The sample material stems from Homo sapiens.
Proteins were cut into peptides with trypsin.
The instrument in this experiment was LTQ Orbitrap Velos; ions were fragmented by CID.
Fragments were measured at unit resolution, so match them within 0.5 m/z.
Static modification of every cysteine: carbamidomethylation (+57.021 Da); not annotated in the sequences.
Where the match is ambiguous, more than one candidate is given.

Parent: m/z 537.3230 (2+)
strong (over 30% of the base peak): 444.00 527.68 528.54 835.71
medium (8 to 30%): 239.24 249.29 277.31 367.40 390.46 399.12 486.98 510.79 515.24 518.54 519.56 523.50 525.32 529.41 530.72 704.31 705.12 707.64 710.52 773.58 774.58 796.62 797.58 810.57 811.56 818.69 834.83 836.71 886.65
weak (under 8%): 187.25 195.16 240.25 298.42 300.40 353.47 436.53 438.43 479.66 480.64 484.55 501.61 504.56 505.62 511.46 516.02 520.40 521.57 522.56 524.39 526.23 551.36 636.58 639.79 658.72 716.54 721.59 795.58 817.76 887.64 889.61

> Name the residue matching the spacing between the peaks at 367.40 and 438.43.
They sit 71.03 apart, and that matches alanine (A) (residue mass 71.04).

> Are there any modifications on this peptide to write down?
Affirmative: a heavy SILAC label on K10.

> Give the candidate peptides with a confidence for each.
THQALGILSK[Label:13C(6)] - 99%

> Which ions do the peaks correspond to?
353.47	y3
523.50	y5
636.58	y6
707.64	y7
835.71	y8
486.98	y9 2+
239.24	b2
367.40	b3
438.43	b4
551.36	b5
721.59	b7
818.69	y8-NH3
528.54	prec-H2O 2+
836.71	y8 13C

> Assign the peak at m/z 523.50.
m/z 523.50 is y5: the last 5 residues (GILSK), charge 1+.

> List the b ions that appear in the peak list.
b2, b3, b4, b5 and b7.